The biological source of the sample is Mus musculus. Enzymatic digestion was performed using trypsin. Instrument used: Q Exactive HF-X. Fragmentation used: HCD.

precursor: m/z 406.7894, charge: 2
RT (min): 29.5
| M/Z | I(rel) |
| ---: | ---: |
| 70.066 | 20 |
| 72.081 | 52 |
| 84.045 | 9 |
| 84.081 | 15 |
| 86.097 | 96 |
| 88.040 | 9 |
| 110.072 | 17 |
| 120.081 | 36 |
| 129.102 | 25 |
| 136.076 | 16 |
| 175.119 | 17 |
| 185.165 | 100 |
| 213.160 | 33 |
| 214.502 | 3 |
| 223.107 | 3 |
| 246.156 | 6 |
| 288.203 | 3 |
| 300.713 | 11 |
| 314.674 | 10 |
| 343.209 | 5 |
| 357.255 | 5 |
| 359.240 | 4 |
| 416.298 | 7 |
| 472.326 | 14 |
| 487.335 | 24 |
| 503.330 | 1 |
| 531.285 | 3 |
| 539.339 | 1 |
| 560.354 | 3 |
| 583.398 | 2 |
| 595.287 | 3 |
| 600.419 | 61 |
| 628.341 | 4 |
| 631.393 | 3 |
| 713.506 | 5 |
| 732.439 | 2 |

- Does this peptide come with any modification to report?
  No.

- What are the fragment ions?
  y3 +IRK	416.298
y4 +A	487.335
y5 +L	600.419
y5++	300.713
y6 +I	713.506
y6++	357.255
b2 +VI	213.160
y1-H2O	129.102
y5-NH3	583.398
a2	185.165
Imm-V	72.081
Imm-K-NH3	84.081
Imm-L/I	86.097

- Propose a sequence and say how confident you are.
  VILAIRK
Confidence in the match: 0.95